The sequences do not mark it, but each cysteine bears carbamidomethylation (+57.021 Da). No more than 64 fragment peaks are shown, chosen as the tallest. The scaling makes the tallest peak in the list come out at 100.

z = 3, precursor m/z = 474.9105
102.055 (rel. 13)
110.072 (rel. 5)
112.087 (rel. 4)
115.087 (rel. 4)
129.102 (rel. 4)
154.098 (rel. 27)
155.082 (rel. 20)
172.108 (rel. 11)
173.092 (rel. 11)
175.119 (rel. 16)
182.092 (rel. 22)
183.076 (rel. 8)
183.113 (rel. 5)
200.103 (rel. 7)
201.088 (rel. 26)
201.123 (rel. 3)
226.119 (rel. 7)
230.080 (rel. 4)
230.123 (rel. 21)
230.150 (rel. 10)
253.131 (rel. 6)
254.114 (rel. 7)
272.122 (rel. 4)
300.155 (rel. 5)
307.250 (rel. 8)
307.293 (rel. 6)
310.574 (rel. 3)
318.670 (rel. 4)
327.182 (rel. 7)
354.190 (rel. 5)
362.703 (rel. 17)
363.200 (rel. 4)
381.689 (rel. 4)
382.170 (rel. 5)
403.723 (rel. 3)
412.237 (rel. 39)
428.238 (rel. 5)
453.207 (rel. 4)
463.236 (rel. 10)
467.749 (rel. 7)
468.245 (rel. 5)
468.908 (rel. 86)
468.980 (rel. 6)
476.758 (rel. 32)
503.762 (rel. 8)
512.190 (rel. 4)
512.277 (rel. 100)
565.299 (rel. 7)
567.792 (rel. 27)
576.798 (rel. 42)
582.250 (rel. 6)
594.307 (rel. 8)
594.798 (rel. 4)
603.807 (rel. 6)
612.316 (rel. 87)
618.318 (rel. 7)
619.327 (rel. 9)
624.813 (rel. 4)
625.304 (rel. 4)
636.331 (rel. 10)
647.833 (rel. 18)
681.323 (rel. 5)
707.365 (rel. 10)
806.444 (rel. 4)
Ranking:
1. QAAEAEVAAHNRR | firm, 99%
Modifications: none
Monoisotopic mass: 1421.7124 Da
Backbone bonds with an ion: 9 of 12
Measured neutral mass: 1421.710 Da
Cleavage: one end was not made by the enzyme
Marked peaks:
175.119	y1
327.182	y5^2+
362.703	y6^2+
412.237	y7^2+
476.758	y8^2+
512.277	y9^2+
576.798	y10^2+
612.316	y11^2+
647.833	y12^2+
200.103	b2
624.813	b12^2+
428.238	y3-NH3
565.299	y4-NH3
636.331	y5-NH3
318.670	y5-NH3^2+
707.365	y6-NH3
354.190	y6-NH3^2+
806.444	y7-NH3
403.723	y7-NH3^2+
467.749	y8-H2O^2+
468.245	y8-NH3^2+
503.762	y9-NH3^2+
567.792	y10-H2O^2+
603.807	y11-NH3^2+
182.092	b2-H2O
183.076	b2-NH3
253.131	b3-H2O
254.114	b3-NH3
382.170	b4-H2O
453.207	b5-H2O
582.250	b6-H2O
681.323	b7-H2O
172.108	a2
468.908	precursor-H2O^3+
173.092	internal-AE-CO
201.088	internal-AE
300.155	internal-AEV
102.055	Imm-E
110.072	Imm-H
112.087	Imm-R-NH3

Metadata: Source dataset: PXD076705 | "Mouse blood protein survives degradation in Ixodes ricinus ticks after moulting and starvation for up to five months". In terms of species, the sample is from Ixodes ricinus. Recorded for this sample: material: whole tick protein extract (pooled ticks). Digestion protease: trypsin. MS2 spectra: HCD, acquired on Q Exactive HF.